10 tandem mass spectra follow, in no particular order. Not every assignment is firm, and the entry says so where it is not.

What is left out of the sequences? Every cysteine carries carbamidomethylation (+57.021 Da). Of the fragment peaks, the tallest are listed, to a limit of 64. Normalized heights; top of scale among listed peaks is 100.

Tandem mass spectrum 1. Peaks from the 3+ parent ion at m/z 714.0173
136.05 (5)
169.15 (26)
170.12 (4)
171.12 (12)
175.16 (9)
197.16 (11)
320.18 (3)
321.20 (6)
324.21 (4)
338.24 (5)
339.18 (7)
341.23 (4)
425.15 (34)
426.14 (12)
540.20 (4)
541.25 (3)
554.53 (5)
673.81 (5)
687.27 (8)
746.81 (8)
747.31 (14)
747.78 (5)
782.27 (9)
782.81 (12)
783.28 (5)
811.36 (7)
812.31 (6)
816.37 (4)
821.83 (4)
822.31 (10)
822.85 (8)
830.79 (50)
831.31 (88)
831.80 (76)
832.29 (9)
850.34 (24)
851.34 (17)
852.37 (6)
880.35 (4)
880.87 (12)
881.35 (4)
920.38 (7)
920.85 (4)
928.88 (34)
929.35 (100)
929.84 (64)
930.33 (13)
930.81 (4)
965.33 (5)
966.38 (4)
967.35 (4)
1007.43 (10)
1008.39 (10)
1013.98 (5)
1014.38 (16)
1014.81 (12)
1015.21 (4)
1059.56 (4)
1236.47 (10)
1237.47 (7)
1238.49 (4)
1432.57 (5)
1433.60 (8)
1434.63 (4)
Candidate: no confident match

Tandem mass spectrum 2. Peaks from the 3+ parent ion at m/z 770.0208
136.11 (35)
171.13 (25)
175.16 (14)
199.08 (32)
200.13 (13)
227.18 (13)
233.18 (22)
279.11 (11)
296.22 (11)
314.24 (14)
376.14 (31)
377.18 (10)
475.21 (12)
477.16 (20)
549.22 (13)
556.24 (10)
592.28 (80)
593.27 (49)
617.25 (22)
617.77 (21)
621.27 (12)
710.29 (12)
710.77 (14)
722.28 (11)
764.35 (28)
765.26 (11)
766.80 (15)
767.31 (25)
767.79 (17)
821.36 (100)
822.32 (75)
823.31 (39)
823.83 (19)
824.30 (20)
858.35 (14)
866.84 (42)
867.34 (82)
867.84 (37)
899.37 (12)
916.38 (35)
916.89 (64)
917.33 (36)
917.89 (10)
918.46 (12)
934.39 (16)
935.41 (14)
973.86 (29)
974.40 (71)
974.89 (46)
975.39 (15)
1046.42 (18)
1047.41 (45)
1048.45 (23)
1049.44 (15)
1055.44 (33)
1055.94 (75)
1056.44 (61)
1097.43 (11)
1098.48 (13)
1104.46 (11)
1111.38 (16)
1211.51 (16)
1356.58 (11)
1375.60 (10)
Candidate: TPYDVSLIADYNIGGDGWSSR + a sodium ion in place of a proton (+21.982 Da) (site open) (probable, 90%)
Marked peaks: y8 (821.36), y16++ (867.34), y5 (592.28), y19++ (1055.94), y18++ (974.40), y17++ (916.89), imm(Y) (136.11), b2 (199.08), y7 (764.35), y14++ (767.31), a2 (171.13), b4 (477.16), y15++ (823.83), y11 (1211.51), y9 (934.39), y1 (175.16), y13++ (710.77), b10++ (549.22), b12-H2O (1356.58), y20++ (1104.46), b10 (1097.43), y7 iso1 (765.26)

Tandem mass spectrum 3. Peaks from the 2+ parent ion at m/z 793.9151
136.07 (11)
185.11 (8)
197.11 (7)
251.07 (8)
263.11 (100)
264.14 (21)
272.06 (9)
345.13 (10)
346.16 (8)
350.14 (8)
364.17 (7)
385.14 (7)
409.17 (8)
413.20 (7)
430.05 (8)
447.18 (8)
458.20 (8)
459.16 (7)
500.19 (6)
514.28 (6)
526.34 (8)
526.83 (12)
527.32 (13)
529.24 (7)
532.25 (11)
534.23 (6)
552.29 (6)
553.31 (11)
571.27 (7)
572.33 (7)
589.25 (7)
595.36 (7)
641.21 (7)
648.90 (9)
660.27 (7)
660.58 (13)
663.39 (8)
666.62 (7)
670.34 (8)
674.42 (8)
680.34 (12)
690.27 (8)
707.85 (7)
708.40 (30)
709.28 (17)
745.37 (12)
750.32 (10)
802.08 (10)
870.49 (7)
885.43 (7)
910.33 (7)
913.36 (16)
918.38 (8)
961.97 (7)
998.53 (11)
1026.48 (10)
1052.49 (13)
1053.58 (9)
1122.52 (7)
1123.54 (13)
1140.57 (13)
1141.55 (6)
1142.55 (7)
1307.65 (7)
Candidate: SSGILLHPTSFPSPF (probable, 95%); else SSGILLHPTFSPSPF (unlikely, 5%)
The order of two neighbouring residues is in doubt.
Mass error: +1.0 ppm
Order not shown by the fragments: S2-I4, P8-F11, P14-F15
Marked peaks for the first candidate: y2 (263.11), b7 (708.40), b7 iso1 (709.28), b11 (1140.57), a7 (680.34), b6-H2O (553.31), y9-H2O (998.53), y14++ (750.32), b4 (345.13), y3 (350.14), b5 (458.20), y4 (447.18), b13-NH3 (1307.65), b11-H2O (1122.52), b6 (571.27), b11 iso1 (1141.55)

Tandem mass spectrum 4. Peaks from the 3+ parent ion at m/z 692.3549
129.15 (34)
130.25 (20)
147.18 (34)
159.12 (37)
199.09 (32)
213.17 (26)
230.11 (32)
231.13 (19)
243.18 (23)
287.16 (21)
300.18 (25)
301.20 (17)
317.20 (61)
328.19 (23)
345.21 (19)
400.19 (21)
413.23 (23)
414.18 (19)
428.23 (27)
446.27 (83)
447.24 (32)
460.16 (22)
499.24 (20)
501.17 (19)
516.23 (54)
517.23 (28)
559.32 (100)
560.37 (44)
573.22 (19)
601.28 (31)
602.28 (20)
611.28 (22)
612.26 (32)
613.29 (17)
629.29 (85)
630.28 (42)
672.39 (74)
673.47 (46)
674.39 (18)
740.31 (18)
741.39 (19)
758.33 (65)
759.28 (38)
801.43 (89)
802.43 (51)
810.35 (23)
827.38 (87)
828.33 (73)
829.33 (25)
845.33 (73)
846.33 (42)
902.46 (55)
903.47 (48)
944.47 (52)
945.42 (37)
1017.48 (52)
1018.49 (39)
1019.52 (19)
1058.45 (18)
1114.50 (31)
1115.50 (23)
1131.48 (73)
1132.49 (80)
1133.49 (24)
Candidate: KTN(+0.98)GNIESVNDTEIIEGIK (probable, 90%); else KTNGN(+0.98)IESVNDTEIIEGIK (unlikely, 5%)
The doubt is over which residue is modified.
Mass error: -0.1 ppm
Order not shown by the fragments: K1-T2, G4-N5, G17-I18
Marked peaks for the first candidate: y5 (559.32), y7 (801.43), b8-H2O (827.38), b6 (629.29), y4 (446.27), y6 (672.39), y10 (1131.48), b8 (845.33), b7 (758.33), y3 (317.20), y8 (902.46), b5 (516.23), y9 (1017.48), b9 (944.47), y7 iso1 (802.43), y5 iso1 (560.37), b8 iso1 (846.33), b6 iso1 (630.28), y9 iso1 (1018.49), b7 iso1 (759.28), b9 iso1 (945.42), y3++ (159.12), y1 (147.18), b6-NH3 (612.26), y4 iso1 (447.24), b2 (230.11), y4-H2O (428.23), b2-NH3 (213.17), y3-NH3 (300.18), y2-NH3 (243.18), b6-H2O (611.28), b5-NH3 (499.24), b3 (345.21), b7-NH3 (741.39), b7-H2O (740.31), b10 (1058.45), b6-NH3 iso1 (613.29)

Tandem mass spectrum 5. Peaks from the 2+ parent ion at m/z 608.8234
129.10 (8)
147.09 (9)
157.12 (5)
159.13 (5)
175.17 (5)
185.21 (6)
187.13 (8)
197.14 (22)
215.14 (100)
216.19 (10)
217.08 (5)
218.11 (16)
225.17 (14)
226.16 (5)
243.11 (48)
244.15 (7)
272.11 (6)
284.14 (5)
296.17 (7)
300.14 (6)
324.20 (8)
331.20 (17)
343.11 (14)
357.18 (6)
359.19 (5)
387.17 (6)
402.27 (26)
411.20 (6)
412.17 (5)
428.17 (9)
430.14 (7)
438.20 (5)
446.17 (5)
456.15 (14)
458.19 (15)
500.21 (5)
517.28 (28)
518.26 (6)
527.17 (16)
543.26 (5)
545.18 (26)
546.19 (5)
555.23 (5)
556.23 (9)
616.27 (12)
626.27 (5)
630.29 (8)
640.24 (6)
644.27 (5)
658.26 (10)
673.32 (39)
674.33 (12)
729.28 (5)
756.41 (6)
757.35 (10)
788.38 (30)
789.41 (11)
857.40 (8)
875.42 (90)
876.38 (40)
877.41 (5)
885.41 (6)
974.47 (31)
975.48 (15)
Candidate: ELVSN(+0.98)GVDAIAK (confident, 98%)
Mass error: -2.0 ppm
Order not shown by the fragments: E1-L2
Marked peaks: a2 (215.14), y9 (875.42), b2 (243.11), y9 iso1 (876.38), y7 (673.32), y10 (974.47), y8 (788.38), y5 (517.28), y4 (402.27), y3 (331.20), b5-NH3 (527.17), y2 (218.11), y10 iso1 (975.48), b2-H2O (225.17), y7 iso1 (674.33), y6 (616.27), y8 iso1 (789.41), y1 (147.09), y9-H2O (857.40), y1-H2O (129.10), b3-H2O (324.20), b4-H2O (411.20), y5 iso1 (518.26), y9++ (438.20), y5-NH3 (500.21)

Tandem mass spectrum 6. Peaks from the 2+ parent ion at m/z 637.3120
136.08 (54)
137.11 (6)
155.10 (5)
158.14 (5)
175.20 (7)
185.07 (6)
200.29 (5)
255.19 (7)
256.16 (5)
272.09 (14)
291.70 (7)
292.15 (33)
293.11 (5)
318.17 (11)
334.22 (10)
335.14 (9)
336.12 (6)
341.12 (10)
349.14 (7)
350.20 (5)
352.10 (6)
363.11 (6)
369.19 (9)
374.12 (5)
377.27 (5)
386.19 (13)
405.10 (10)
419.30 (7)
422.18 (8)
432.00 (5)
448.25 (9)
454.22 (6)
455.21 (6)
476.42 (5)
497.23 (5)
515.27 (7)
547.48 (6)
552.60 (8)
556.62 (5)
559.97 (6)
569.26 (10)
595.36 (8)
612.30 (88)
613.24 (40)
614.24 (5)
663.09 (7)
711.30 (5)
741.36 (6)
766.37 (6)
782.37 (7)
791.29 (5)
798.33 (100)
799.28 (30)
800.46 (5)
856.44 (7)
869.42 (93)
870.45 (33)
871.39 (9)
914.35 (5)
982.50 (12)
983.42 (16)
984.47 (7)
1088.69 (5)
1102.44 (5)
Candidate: AGYLAGEPENPR (confident, 99%)
Mass error: -0.3 ppm
Order not shown by the fragments: A1-Y3, G6-E7, P8-E9
Marked peaks: y7 (798.33), y8 (869.42), y5 (612.30), imm(Y) (136.08), y5 iso1 (613.24), y8 iso1 (870.45), b3 (292.15), y7 iso1 (799.28), y2 (272.09), y3 (386.19), y9 (982.50), b4 (405.10), a5 (448.25), y3-NH3 (369.19), y5-NH3 (595.36), y1 (175.20), y2-NH3 (255.19), y1-NH3 (158.14), a4 (377.27), y4-H2O (497.23)

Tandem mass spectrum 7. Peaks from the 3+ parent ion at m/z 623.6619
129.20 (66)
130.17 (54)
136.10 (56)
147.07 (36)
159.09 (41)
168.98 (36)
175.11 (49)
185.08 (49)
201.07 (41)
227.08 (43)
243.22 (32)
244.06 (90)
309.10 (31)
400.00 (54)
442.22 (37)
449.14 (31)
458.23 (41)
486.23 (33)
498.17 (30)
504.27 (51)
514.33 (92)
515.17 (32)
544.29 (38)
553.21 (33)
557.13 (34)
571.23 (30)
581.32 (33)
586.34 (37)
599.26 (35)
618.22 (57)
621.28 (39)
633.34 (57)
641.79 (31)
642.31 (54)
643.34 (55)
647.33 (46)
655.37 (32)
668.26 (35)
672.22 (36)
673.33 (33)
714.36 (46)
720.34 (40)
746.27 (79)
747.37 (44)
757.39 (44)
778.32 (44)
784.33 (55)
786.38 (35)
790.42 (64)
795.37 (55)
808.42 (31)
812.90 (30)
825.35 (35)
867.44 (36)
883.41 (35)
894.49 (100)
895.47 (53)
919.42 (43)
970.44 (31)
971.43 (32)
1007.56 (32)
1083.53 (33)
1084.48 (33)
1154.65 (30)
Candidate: ANDKGWILSHLENSGVK selected as M+1 (confident, 99%)
Order not shown by the fragments: A1-D3, G5-W6, N13-V16
Marked peaks: y7 (746.27), b11++ (618.22), y6 (633.34), y14++ (784.33), y5 (504.27), y7 iso1 (747.37), imm(W) (159.09), y13++ (720.34), y8++ (442.22), b6 (672.22), y1 (147.07), y8 (883.41), y11++ (599.26), b5 or y9++ (486.23), y10 (1083.53), y9 (970.44)

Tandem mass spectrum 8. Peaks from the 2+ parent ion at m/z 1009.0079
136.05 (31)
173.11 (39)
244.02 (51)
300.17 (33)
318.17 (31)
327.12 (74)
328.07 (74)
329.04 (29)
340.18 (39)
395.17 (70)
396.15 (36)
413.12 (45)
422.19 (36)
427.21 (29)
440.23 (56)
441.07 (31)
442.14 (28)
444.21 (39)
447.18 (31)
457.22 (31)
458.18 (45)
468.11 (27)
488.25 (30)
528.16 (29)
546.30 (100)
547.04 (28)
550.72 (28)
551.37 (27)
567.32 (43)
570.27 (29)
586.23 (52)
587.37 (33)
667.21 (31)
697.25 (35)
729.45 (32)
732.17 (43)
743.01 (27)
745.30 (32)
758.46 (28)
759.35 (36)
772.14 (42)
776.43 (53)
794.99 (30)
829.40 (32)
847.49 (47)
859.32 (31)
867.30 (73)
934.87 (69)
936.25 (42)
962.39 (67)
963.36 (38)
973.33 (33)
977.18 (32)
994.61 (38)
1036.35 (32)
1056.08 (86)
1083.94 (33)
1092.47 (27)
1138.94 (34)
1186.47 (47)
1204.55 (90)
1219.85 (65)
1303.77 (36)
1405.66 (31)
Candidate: QDTIQQVEIN(+0.98)ATEAGSLAK (confident, 98%)
Mass error: +0.1 ppm
Order not shown by the fragments: Q1-D2, T3-I4, E8-I9, T12-E13, A14-K19
Marked peaks: y6 (546.30), y12 (1204.55), b3-H2O (327.12), y10 (962.39), y8 (776.43), b5 (586.23), b2 (244.02), y9 (847.49), b4 (458.18), y10 iso1 (963.36), y13 (1303.77), b6-NH3 (697.25), y8-H2O (758.46)

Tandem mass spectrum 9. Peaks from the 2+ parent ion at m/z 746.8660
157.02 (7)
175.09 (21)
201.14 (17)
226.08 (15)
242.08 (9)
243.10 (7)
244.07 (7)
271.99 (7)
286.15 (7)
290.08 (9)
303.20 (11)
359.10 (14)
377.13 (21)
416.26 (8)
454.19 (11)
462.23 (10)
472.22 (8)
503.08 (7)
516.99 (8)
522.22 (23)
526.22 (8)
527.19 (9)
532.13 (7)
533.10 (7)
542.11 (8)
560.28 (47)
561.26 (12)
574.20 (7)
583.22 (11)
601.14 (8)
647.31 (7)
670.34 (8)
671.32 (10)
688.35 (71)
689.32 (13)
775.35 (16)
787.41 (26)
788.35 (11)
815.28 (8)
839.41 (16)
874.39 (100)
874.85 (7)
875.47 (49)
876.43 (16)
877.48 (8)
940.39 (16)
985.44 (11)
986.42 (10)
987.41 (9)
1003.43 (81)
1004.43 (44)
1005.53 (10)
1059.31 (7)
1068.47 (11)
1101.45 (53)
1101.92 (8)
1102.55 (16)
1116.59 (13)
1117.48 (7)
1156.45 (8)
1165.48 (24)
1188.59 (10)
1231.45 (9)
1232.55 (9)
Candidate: SSSDLESVQGSLQR (confident, 99%)
Mass error: +0.6 ppm
Order not shown by the fragments: S1-D4, G10-S11, Q13-R14
Marked peaks: y8 (874.39), y9 (1003.43), y6 (688.35), y5 (560.28), y9 iso1 (1004.43), y7 (787.41), b2 or y1 (175.09), b4 (377.13), b4-H2O (359.10), y6 iso1 (689.32), y10 (1116.59), y5 iso1 (561.26), y7 iso1 (788.35), y9-H2O (985.44), y2 (303.20), a5 (462.23), y6-NH3 (671.32), b6-H2O (601.14), y3 (416.26), y6-H2O (670.34), b5-H2O (472.22), y10 iso1 (1117.48), b11-H2O (1059.31), b2-H2O (157.02), y2-NH3 (286.15)

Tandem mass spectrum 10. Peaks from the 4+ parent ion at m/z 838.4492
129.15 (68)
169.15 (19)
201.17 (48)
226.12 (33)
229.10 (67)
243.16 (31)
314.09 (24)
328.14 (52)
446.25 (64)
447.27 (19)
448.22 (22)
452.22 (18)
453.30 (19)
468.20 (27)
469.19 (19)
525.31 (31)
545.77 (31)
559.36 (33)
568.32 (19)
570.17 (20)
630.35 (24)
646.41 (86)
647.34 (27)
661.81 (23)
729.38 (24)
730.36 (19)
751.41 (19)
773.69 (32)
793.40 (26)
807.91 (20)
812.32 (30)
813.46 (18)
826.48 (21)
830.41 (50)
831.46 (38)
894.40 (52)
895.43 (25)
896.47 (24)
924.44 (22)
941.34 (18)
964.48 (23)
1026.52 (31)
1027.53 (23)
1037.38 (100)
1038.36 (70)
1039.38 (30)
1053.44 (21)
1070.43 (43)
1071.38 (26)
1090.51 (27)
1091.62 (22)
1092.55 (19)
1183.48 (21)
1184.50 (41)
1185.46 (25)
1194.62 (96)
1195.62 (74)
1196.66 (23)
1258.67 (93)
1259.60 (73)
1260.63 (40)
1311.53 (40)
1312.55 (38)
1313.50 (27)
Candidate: LKPLLEDEDEELAELLNKPAPVTM(+15.99)SLSLAR (confident, 99%)
Mass error: -0.4 ppm
Order not shown by the fragments: L1-K2, P3-L4, L5-D9, A13-L15, N17-K18, P19-A20, P21-V22, S27-R30
Marked peaks: y28+++ (1037.38), y12 (1258.67), y6 (646.41), y12 iso1 (1259.60), y4 (446.25), y8 (894.40), b11 (1311.53), b11 iso1 (1312.55), y5 (559.36), y10++ (545.77), y6 iso1 (647.34), y10 (1090.51), y7 (793.40), y8 iso1 (895.43), y18++ (964.48), y8++ (448.22), y10 iso1 (1091.62), b9 (1053.44), y15++ (807.91), y4 iso1 (447.27), y14++ (751.41), b4 (452.22)

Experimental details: The material is from Trichodesmium erythraeum IMS101. Enzyme used for proteolysis: trypsin. MS used: Orbitrap Fusion. Expect fragment mass errors of up to 0.5 m/z.